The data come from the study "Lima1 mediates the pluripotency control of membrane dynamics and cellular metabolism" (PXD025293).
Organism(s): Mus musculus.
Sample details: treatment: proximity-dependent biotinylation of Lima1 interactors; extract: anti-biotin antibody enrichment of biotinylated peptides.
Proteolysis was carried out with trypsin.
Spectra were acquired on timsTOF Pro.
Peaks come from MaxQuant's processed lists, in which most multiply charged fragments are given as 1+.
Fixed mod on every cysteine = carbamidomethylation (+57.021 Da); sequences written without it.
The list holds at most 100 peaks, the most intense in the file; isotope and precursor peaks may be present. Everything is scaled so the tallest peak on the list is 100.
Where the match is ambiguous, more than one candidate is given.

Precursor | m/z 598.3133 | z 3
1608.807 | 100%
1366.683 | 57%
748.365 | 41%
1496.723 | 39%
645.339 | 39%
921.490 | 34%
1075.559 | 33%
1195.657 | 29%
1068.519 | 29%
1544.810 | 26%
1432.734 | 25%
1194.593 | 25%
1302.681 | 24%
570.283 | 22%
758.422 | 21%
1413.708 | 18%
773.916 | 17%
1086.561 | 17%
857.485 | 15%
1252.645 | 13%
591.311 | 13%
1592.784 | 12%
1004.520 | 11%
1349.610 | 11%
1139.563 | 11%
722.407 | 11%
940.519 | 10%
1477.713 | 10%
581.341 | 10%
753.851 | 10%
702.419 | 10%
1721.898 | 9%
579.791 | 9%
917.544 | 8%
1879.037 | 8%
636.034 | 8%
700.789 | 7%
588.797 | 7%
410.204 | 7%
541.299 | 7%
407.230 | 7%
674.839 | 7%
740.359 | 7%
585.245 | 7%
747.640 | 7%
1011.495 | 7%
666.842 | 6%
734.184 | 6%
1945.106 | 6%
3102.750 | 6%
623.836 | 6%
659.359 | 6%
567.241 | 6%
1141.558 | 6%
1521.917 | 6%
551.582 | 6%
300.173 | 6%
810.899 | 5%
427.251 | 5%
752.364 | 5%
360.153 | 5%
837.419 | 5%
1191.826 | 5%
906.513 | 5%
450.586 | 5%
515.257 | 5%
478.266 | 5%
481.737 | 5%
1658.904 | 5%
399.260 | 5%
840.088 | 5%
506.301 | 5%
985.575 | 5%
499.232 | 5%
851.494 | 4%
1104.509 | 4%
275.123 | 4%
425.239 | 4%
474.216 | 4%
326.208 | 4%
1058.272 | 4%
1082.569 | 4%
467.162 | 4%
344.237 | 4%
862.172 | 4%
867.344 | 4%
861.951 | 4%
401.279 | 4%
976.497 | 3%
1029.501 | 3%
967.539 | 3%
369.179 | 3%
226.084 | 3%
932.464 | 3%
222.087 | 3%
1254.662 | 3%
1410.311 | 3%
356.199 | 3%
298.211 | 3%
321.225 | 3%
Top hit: ALLENIAM(ox)YLTHM(ox)LK
Probability: 99%
Other candidates: none in contention
Modifications: oxidation on M8 and oxidation on M13 | Error: -4.6 ppm | Intensity explained: 50% | Bond coverage: 11 of 14 | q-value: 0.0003 | Protein match: Cysteine--tRNA ligase, cytoplasmic (Cars1, Q9ER72) | Organism: Mus musculus | Observed mass: 1791.918 Da | Order not fixed by the main ion series: T11-H12, M13-K15
Assigned peaks: 298.211: b3+ | 399.260: a4+ | 407.230: y3+ | 427.251: b4+ | 499.232: internal-LTHM(ox) | 515.257: internal-YLTH | 541.299: b5+ | 570.283: y9++ | 581.341: y5-CH4SO+ | 645.339: y5+ | 674.839: y11-H2O++ | 748.365: y12++ | 758.422: y6+ | 857.485: y7-CH4SO+ | 921.490: y7+ | 1004.520: y8-CH4SO+ | 1068.519: y8+ | 1075.559: y9-CH4SO+ | 1139.563: y9+ | 1252.645: y10+ | 1302.681: y11-CH4SO+ | 1366.683: y11+ | 1477.713: y12-H2O+ | 1544.810: y13-CH4SO+ | 1608.807: y13+ | 1721.898: y14+